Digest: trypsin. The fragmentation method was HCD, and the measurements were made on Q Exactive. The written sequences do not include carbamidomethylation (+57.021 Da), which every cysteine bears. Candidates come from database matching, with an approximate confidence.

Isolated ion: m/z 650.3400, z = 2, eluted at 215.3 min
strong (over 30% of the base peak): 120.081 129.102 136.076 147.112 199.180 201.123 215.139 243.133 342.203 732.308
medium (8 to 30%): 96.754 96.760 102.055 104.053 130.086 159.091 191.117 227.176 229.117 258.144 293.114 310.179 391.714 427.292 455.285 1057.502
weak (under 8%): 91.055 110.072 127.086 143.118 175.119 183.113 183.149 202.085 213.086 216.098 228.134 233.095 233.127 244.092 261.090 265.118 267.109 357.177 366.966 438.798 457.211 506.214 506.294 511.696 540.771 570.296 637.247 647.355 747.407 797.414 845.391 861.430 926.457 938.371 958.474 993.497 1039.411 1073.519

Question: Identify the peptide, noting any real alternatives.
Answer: LLDILPECGNR (secure)

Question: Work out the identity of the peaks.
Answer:
- 175.119: y1
- 506.214: y4
- 732.308: y6
- 845.391: y7
- 958.474: y8
- 227.176: b2
- 342.203: b3
- 455.285: b4
- 993.497: b9-H2O
- 199.180: a2
- 427.292: a4
- 102.055: imm E

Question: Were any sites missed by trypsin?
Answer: None.

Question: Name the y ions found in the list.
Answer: y1, y4, y6, y7 and y8.

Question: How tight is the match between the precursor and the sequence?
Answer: Using the theoretical m/z of 650.3399, one obtains an error of +0.1 ppm.